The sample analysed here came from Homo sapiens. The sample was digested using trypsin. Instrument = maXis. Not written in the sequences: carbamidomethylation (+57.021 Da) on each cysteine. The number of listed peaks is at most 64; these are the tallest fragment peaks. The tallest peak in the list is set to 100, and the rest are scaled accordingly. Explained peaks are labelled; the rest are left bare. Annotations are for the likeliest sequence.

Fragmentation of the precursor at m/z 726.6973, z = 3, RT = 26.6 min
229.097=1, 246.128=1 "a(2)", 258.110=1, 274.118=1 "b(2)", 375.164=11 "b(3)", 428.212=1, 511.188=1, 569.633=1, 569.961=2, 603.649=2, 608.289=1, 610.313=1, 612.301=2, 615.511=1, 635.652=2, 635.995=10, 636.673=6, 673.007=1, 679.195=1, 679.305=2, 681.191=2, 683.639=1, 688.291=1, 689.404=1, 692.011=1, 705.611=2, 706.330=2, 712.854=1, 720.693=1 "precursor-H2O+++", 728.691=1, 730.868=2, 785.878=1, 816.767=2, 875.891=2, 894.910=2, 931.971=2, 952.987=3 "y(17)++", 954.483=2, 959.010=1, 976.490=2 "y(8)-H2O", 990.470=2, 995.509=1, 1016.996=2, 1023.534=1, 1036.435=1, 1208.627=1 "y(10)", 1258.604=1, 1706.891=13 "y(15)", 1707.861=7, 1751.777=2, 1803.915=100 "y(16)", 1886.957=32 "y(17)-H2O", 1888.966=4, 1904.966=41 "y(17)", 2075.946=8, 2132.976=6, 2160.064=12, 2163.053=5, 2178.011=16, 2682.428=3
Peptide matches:
#1 SWTPPISNSLTCEKDTLTK (0.55)
Neutral mass: 2177.070 Da